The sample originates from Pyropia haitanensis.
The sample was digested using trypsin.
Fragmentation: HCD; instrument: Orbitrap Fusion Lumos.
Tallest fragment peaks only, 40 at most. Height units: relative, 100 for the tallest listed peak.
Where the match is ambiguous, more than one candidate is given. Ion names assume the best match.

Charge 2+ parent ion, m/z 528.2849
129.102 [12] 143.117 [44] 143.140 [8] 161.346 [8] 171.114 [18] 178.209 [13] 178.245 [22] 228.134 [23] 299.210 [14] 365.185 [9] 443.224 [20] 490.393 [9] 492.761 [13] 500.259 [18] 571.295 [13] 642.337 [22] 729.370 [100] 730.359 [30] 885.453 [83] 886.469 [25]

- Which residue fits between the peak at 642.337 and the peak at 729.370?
  Gap of 87.033 observed, consistent with residue mass 87.032 for serine (S).

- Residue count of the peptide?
  It contains 11 residues.

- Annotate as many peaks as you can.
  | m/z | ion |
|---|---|
| 500.259 | y(4) |
| 571.295 | y(5) +A |
| 642.337 | y(6) +A |
| 729.370 | y(7) +S |
| 365.185 | y(7)++ |
| 885.453 | y(9) +GV |
| 443.224 | y(9)++ |
| 492.761 | y(10)++ +V |
| 171.114 | b(2) +AV |
| 228.134 | b(3) +G |
| 143.117 | a(2) |

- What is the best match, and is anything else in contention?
  1. AVGVSAAHTSR | firm

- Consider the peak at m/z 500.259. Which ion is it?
  That's y(4) at m/z 500.259, in other words the last 4 residues (HTSR), charge 1+.

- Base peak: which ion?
  The identity of the m/z 729.370 peak is y(7): the last 7 residues (SAAHTSR), charge 1+.